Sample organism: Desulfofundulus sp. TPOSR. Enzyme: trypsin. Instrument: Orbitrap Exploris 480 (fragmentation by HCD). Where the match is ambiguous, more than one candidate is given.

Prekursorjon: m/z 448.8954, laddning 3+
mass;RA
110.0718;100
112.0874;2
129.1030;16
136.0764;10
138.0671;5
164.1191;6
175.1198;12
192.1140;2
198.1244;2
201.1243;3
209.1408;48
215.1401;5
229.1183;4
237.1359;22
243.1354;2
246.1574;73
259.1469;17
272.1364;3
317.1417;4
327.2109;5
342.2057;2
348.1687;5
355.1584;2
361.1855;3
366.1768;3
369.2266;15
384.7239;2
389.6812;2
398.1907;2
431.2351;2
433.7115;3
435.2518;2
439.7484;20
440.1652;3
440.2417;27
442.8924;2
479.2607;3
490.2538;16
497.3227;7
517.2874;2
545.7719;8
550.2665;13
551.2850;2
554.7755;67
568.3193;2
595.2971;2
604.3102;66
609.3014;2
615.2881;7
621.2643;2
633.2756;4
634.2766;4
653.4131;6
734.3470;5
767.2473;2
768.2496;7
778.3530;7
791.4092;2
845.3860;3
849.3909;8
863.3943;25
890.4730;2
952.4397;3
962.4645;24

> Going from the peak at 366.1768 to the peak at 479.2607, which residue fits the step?
The two peaks differ by 113.0839; this matches leucine or isoleucine (L/I), residue mass 113.0841.

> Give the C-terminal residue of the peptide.
That is arginine (R).

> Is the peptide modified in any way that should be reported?
Nope.

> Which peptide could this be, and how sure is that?
* HVELAYDRDAR (0.99)

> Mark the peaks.
110.0718: immonium H; 112.0874: immonium R-17; 136.0764: immonium Y; 175.1198: y1; 201.1243: VE-28 internal; 209.1408: a2; 215.1401: EL-28 internal; 229.1183: VE internal; 237.1359: b2; 243.1354: EL internal; 246.1574: y2; 259.1469: y4^2; 272.1364: DR internal; 342.2057: VEL internal; 348.1687: b3-18; 361.1855: y3; 366.1768: b3; 389.6812: y6-17^2; 398.1907: y6^2; 433.7115: y7^2; 442.8924: p-18^3; 479.2607: b4; 490.2538: y8^2; 517.2874: y4; 545.7719: y9-18^2; 550.2665: b9^2; 554.7755: y9^2; 604.3102: y10^2; 615.2881: y5-17; 778.3530: y6-17; 849.3909: y7-17

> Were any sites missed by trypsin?
1 (after R8).